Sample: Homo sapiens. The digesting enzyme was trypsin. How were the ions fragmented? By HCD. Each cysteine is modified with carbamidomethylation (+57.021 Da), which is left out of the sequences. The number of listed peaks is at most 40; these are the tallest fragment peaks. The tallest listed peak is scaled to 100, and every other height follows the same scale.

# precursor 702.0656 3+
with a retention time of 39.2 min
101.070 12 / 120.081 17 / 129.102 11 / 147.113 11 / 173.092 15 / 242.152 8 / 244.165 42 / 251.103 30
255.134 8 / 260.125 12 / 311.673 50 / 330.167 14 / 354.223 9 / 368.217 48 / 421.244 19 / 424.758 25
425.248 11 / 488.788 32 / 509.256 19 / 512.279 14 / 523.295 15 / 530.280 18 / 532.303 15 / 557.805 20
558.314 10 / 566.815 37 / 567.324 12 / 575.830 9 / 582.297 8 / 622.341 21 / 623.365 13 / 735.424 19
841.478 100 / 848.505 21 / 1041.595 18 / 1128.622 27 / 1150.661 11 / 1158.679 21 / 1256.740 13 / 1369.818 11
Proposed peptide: RQSHLLLQSSIPDQQLLK [firm, 99%]
Chemical formula: C92H158N28O28; Monoisotopic mass: 2103.1800 Da; Precursor error: -2.4 ppm; Backbone bonds with an ion: 8 of 17
Fragment assignments: {"immonium Q": 101.070, "y1-H2O": 129.102, "y1": 147.113, "int. LQ": 242.152, "b4 2+": 255.134, "b5 2+": 311.673, "b6 2+": 368.217, "y7 2+": 421.244, "b7 2+": 424.758, "b8 2+": 488.788, "b4": 509.256, "b9-H2O 2+": 523.295, "b9 2+": 532.303, "b10-H2O 2+": 566.815, "b5": 622.341, "b6": 735.424, "y7": 841.478, "b7": 848.505, "y9": 1041.595, "y10": 1128.622}